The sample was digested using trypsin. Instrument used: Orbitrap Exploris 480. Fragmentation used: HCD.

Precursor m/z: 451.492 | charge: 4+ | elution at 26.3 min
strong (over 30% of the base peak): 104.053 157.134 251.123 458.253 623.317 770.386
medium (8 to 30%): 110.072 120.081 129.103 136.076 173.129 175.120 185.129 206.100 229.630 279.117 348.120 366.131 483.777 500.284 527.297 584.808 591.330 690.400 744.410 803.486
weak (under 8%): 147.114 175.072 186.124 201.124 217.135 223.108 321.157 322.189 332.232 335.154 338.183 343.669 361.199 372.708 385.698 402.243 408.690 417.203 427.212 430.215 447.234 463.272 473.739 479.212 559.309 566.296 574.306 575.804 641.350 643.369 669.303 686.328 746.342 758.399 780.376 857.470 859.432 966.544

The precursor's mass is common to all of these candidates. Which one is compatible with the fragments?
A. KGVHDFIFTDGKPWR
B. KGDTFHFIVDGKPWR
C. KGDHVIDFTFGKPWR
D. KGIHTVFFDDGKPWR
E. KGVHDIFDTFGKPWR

Option B. b and y ions matched to peaks: 9 for A, 14 for B, 7 for C, 8 for D and 7 for E.

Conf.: 99%
Fragment ions: y3 at 458.253 | imm. F at 120.081 | y1 at 175.120 | imm. H at 110.072 | y3^2 at 229.630 | b2 at 186.124 | b7^2 at 417.203 | y5^2 at 322.189 | b6 at 686.328 | y6 at 758.399 | b7-NH3^2 at 408.690 | y2 at 361.199 | b8^2 at 473.739 | b6^2 at 343.669 | y7 at 857.470 | y9^2 at 559.309 | b6-NH3 at 669.303 | b6-NH3^2 at 335.154 | prec-NH3^4 at 447.234 | y5 at 643.369
Likely co-fragmented peptide: ALDSYLVQMGKK (3+), giving y1 at 147.114 | b2 at 185.129 | y3 at 332.232 | y4 at 463.272 | y5 at 591.330 | y6 at 690.400 | y7 at 803.486 | y8 at 966.544